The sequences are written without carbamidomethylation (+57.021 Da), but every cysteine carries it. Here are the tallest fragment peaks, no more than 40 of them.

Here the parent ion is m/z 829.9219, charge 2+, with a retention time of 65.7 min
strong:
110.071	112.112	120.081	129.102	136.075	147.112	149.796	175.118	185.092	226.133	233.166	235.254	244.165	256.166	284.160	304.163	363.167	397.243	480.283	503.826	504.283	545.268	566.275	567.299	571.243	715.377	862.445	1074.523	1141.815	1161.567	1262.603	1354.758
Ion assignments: 147.112 y1 +K, 244.165 y2 +P, 504.283 y4 +PY, 715.377 y6 +PN, 862.445 y7 +F, 1074.523 y9 +PD, 1161.567 y10 +S, 1262.603 y11 +T, 185.092 b2 +(+26)-TG, 284.160 b3 +V, 397.243 b4 +I, 129.102 y1-H2O, 480.283 b5-H2O, 256.166 a3, 120.081 imm F, 136.075 imm Y
Peptide candidates: {"(+26)-TGVITSPDFPNPYPK": "75%"}
Measured neutral mass: 1657.829 Da

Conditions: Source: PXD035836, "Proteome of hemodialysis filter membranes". Source organism: Homo sapiens. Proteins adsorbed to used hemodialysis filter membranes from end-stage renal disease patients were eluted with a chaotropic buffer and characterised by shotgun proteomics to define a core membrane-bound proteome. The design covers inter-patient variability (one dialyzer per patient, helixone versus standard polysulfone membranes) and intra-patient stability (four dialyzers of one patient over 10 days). Conditions of this sample: material: hemodialysis membrane eluate; clinical group: end stage renal disease; treatment: hemodialysis; extract: chaotropic buffer elution; time: day 9; method: Orbitrap Exploris 480 with FAIMS. The protease here was trypsin. Precursor fragmentation: HCD.